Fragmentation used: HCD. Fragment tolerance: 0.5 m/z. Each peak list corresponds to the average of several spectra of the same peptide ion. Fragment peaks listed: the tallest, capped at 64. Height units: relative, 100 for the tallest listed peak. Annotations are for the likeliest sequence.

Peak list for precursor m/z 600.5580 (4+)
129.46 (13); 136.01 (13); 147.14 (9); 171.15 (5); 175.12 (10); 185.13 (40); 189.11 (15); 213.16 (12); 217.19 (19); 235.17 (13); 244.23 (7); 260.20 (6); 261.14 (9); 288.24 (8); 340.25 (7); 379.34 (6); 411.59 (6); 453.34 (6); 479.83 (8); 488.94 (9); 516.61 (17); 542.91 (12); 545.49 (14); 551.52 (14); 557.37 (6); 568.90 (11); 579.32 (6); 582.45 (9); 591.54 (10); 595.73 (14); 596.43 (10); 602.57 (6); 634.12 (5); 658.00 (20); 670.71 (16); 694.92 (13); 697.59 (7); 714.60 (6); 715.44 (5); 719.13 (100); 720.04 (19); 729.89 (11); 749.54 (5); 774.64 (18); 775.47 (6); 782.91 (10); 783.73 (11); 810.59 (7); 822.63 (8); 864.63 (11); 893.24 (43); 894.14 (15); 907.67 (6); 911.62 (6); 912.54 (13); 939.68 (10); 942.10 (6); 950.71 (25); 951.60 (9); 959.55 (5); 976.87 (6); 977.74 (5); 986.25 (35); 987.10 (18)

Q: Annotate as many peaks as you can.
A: [(719.13, "y12++"), (893.24, "y15++"), (185.13, "a2+"), (986.25, "y17++"), (950.71, "y16++"), (658.00, "y17+++"), (670.71, "y11++"), (551.52, "y4+"), (545.49, "y9++"), (136.01, "Imm-Y"), (213.16, "b2+"), (729.89, "y19+++"), (864.63, "y14++"), (782.91, "y13++"), (175.12, "y1+"), (488.94, "y8++"), (340.25, "y5++"), (453.34, "y7++"), (634.12, "y16+++"), (959.55, "y8-NH3+")]

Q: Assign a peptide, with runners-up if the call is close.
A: VISEADGYQPHLIAPEQGYRR
How sure: near certain

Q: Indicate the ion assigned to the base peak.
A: It is y12++ at m/z 719.13: the last 12 residues (PHLIAPEQGYRR), charge 2+.

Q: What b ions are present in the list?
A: b2.

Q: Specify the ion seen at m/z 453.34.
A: The ion y7++ gives the peak at m/z 453.34; it corresponds to the last 7 residues (PEQGYRR), charge 2+.